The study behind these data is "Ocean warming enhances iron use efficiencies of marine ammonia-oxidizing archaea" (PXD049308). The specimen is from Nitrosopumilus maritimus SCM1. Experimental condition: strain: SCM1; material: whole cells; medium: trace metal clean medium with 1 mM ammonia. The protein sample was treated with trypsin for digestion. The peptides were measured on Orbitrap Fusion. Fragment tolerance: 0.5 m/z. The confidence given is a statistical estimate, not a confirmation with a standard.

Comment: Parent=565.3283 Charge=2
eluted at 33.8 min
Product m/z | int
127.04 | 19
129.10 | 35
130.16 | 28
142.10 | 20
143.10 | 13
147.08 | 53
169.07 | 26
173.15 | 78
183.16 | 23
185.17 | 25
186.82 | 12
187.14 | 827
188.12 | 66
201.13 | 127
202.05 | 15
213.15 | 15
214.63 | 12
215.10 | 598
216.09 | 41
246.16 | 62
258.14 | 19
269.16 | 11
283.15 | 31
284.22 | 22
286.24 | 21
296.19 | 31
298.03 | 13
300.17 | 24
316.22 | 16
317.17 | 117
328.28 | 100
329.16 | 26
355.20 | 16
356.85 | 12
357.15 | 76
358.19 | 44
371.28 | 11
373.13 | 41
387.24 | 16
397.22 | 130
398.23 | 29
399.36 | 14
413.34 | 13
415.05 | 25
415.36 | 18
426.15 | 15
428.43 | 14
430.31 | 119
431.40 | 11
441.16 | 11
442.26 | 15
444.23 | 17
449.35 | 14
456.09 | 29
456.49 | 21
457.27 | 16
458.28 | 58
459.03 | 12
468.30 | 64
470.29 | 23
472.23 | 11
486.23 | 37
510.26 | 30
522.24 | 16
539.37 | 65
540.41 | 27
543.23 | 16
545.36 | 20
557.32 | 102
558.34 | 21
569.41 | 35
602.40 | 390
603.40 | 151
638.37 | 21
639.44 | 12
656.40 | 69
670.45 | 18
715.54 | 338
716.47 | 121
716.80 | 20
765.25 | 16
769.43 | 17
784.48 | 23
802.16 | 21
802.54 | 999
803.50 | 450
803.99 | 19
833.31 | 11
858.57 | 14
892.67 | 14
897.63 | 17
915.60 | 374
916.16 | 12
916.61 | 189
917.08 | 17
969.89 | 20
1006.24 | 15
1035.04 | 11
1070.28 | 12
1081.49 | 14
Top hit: DVISLGDIAVK (secure)
Mods: none
Elemental formula: C50H88N12O17
Calculated monoisotopic mass: 1128.6390 Da
Error: +2.7 ppm
Backbone bonds with an ion: 9 of 10
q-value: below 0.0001
Order not shown by the fragments: D1-V2
Peak labels:
m/z 802.54: y8
m/z 187.14: a2
m/z 215.10: b2
m/z 803.50: y8 13C
m/z 602.40: y6
m/z 915.60: y9
m/z 715.54: y7
m/z 603.40: y6 13C
m/z 397.22: b4-H2O
m/z 716.47: y7 13C
m/z 430.31: y4
m/z 317.17: y3
m/z 328.28: b3
m/z 246.16: y2
m/z 458.28: y9++
m/z 147.08: y1
m/z 129.10: y1-H2O
m/z 510.26: b5-H2O
m/z 784.48: y8-H2O
m/z 545.36: y5
m/z 431.40: y4 13C